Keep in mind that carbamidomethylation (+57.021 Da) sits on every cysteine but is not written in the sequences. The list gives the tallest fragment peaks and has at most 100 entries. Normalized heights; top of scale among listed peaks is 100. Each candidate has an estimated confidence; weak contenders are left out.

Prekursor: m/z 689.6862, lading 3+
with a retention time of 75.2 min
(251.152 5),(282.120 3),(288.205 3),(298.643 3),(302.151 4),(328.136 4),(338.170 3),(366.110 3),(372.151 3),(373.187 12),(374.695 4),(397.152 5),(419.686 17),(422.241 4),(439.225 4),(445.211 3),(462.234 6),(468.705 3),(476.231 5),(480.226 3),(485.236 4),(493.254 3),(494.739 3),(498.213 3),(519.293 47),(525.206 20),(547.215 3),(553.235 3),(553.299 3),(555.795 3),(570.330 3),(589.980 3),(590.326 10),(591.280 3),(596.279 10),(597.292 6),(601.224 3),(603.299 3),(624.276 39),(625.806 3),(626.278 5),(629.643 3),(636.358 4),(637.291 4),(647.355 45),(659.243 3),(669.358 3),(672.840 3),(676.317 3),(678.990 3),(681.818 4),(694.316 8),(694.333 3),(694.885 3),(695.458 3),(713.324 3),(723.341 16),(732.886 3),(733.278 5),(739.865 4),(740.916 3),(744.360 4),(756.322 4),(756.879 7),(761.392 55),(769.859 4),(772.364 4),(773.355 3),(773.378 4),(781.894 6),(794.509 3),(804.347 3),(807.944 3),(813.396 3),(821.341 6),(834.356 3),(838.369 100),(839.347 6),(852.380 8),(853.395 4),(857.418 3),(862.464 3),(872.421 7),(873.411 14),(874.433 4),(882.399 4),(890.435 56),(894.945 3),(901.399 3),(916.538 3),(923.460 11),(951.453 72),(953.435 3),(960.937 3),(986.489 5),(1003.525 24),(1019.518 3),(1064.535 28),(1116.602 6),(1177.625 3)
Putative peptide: SGHDQVVDILLENGAPFGAK
Reliability: 50%
Other possibilities: SGHDQVVDLLLENGAPFGAK [50%]
The sequence fits with Ile and with Leu.
Precursor neutral mass: 2066.037 Da
Matched peaks (top candidate):
282.12,b3
302.15,internal-PFG
372.15,internal-ENGA
373.19,internal-GAPF
397.15,b4
419.69,b8^2
422.24,y4
476.23,b9^2
493.25,y10-H2O^2
519.29,y5
525.21,b5
590.33,y6
596.28,a6
624.28,b6
647.36,y7
723.34,b7
744.36,y8-NH3
761.39,y8
821.34,b8-NH3
838.37,b8
872.42,y9-H2O
873.41,y9-NH3
890.44,y9
923.46,a9
951.45,b9
986.49,y10-NH3
1003.53,y10
1064.54,b10
1116.60,y11
1177.63,b11

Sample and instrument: Organism: Adineta vaga. Conditions of this sample: material: whole animal soluble protein extract. Enzyme: trypsin. The instrument was timsTOF Pro.